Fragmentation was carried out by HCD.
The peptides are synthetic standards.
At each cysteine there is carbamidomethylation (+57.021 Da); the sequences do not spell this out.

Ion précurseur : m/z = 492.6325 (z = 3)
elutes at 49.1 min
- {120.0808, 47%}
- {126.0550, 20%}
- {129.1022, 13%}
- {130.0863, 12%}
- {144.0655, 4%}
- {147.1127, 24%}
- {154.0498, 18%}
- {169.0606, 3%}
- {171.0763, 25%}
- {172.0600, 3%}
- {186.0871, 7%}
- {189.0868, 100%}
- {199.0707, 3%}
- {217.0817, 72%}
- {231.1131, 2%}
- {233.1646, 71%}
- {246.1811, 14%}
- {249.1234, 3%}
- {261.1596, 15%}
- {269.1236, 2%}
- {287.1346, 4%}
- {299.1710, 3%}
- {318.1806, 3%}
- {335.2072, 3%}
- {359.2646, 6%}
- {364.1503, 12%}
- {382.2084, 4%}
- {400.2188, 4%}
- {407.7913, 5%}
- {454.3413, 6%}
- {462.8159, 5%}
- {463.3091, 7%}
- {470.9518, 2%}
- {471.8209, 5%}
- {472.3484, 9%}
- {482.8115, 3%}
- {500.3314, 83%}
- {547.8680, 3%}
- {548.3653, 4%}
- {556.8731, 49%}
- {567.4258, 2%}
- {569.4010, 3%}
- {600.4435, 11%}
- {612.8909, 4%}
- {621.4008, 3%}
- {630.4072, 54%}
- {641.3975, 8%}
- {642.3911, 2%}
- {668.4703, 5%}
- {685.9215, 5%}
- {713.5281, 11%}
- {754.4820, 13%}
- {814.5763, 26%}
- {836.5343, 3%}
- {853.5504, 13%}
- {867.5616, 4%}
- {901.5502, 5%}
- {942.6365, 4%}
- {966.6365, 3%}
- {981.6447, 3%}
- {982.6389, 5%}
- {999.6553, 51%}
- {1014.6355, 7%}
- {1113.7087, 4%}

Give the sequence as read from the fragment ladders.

Precursor neutral mass is 1474.876 Da (m/z 492.6325, charge state 3+).

y series, read from the C-terminus, beginning at water plus a proton (19.018):
y1 147.1127: +128.0949 = K
y2 246.1811: +99.0684 = V
y3 359.2646: +113.0835 = L/I
y4 472.3484: +113.0838 = L/I
y5 600.4435: +128.0951 = K
y6 713.5281: +113.0846 = L/I
y7 814.5763: +101.0482 = T
y8 942.6365: +128.0602 = Q
y9 999.6553: +57.0188 = G
How far from the last y ion to MH+? 476.23 = residues not identified by this step

b series, read from the N-terminus, beginning at a proton (1.007):
b2 217.0817: +216.0744 = possibly D + T, or E + S
b3 364.1503: +147.0686 = F

The complement of y 999.6553 lies 113.08 from b 364.1503: L/I

Together the steps give <gap 216.0744>FLGQTLKLLVK, with each open stretch written as its mass. Any L could be I.

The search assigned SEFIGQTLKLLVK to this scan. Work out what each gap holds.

Gap 216.0744 -> SE (216.075)
Calculated mass 1474.876 Da; observed 1474.876 Da.

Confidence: 99%
Ion assignments: 147.1127: y1 | 246.1811: y2 | 359.2646: y3 | 472.3484: y4 | 600.4435: y5 | 713.5281: y6 | 814.5763: y7 | 407.7913: y7++ | 942.6365: y8 | 471.8209: y8++ | 999.6553: y9 | 500.3314: y9++ | 556.8731: y10++ | 630.4072: y11++ | 217.0817: b2 | 364.1503: b3 | 129.1022: y1-H2O | 130.0863: y1-NH3 | 454.3413: y4-H2O | 462.8159: y8-H2O++ | 463.3091: y8-NH3++ | 981.6447: y9-H2O | 547.8680: y10-H2O++ | 548.3653: y10-NH3++ | 621.4008: y11-H2O++ | 685.9215: y12-H2O++ | 199.0707: b2-H2O | 189.0868: a2 | 186.0871: internal GQ | 233.1646: internal FI-CO | 261.1596: internal FI | 269.1236: internal GQT-H2O | 287.1346: internal GQT | 299.1710: internal IGQ | 318.1806: internal FIG | 400.2188: internal IGQT | 120.0808: immonium F